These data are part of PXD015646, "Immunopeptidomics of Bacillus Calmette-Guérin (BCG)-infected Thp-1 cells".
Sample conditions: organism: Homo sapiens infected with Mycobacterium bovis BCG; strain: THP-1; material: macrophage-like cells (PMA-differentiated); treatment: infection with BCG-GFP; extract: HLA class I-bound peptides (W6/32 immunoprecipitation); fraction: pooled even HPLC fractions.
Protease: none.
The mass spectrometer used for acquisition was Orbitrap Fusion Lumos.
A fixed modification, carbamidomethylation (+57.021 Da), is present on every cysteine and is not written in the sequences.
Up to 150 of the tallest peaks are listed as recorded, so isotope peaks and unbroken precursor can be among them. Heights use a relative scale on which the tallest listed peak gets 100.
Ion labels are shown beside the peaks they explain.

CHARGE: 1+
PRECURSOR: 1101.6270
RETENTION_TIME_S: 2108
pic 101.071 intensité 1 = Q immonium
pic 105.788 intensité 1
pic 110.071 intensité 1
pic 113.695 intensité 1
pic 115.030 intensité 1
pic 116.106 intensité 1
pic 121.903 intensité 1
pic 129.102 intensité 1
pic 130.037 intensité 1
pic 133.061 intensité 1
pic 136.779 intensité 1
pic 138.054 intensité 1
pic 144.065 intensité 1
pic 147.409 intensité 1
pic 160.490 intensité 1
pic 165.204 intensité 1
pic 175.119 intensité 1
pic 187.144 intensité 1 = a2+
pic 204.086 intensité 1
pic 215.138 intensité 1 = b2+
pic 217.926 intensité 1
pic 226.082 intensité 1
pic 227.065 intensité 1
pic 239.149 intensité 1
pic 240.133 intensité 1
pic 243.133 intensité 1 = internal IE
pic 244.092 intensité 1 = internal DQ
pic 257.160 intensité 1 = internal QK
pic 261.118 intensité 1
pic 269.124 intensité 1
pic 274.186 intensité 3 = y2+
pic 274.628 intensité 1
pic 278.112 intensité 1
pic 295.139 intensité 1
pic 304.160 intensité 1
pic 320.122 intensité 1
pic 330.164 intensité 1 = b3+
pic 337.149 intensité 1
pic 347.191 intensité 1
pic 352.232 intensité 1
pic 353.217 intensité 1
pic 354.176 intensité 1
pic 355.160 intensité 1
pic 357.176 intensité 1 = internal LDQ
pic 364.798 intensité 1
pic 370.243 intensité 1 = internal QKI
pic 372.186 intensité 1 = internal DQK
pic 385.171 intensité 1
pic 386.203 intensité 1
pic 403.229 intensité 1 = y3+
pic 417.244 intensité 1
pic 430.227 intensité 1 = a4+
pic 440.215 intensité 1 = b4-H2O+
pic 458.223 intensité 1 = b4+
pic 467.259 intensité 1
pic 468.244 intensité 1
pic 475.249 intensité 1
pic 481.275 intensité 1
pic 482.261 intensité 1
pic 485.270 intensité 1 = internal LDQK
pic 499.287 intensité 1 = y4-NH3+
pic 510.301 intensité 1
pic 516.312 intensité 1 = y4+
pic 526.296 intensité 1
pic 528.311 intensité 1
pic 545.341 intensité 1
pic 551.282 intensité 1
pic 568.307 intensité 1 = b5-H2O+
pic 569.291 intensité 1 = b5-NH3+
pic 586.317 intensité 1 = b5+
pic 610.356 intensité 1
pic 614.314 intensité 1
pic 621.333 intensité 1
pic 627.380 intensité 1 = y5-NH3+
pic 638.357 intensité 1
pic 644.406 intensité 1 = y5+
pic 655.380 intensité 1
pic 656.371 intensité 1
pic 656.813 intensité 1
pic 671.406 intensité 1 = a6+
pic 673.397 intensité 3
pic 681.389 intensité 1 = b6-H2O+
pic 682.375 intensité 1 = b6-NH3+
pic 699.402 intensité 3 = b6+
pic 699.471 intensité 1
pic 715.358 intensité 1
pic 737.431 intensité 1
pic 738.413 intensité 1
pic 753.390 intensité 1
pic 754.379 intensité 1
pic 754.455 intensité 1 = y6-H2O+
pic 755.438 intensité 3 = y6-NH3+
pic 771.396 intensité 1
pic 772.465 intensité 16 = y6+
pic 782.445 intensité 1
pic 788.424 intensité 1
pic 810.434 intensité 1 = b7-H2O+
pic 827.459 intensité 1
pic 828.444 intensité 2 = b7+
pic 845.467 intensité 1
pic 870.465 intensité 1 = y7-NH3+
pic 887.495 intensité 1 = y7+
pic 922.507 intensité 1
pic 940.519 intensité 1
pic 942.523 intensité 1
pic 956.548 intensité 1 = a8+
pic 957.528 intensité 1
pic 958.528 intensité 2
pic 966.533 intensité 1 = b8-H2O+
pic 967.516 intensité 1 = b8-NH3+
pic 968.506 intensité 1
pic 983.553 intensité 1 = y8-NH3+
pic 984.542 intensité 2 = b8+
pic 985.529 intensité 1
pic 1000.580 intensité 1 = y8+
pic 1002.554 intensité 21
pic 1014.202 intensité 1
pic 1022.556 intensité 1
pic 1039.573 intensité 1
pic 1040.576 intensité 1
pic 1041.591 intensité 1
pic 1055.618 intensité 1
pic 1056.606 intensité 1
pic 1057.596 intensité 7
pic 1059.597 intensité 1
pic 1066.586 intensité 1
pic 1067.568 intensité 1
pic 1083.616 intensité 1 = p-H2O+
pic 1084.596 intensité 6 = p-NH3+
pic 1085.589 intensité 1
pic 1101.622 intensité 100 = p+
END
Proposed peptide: TLDQKIERV (99%)
Formula: C47H84N14O16 | Mass error: +0.7 ppm | Explained intensity: 75% | Cleavages seen: 8 of 8 | From protein: EMILIN-2 (EMILIN2, Q9BXX0) | Residues: 411-419